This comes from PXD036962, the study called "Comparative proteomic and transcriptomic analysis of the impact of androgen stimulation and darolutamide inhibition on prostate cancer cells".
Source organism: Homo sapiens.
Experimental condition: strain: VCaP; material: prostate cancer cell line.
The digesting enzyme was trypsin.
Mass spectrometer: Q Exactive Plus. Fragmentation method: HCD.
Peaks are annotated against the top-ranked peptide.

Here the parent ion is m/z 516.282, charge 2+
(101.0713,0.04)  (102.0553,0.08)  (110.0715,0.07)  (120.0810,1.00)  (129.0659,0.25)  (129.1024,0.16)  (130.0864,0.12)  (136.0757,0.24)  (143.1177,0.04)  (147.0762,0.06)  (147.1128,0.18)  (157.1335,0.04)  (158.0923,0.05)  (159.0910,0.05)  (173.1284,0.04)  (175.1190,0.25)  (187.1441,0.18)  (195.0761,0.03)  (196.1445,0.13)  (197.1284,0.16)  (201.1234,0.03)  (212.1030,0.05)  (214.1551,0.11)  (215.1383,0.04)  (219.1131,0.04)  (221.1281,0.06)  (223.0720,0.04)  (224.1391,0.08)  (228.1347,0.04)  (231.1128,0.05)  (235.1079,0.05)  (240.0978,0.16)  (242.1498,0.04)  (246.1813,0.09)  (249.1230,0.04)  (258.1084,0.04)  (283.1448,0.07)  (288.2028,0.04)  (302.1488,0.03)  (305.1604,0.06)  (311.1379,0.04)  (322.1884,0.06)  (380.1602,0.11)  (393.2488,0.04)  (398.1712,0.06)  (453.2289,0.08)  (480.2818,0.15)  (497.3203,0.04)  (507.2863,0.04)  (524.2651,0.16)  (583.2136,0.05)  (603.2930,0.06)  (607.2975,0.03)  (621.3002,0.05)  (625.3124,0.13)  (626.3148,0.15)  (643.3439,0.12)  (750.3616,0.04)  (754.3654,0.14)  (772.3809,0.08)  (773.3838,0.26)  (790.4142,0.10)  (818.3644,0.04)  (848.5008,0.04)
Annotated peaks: y1 +K (147.11), y2 +V (246.18), y3 +F (393.25), y4 +S (480.28), y5 +Y (643.34), y6 +F (790.41), b2 +QL (242.15), y1-18 (129.10), y1-17 (130.09), y5-17 (626.31), y6-17 (773.38), b2-18 (224.14), b5-18 (621.30), a1 (101.07), a2 (214.16), internal SF (235.11), internal FY-28 (283.14), internal FY (311.14), internal FYS-18 (380.16), internal FYS (398.17), imm(F) (120.08), imm(Y) (136.08)
Potential peptides:
1. QLFYSFVK, probability 99%
Mods: none
Elemental formula: C52H74N10O12
Monoisotopic mass: 1030.5488 Da
Bonds covered: 6 of 7
Organism: Homo sapiens
Precursor neutral mass: 1030.549 Da
Order not fixed by the main ion series: Q1-L2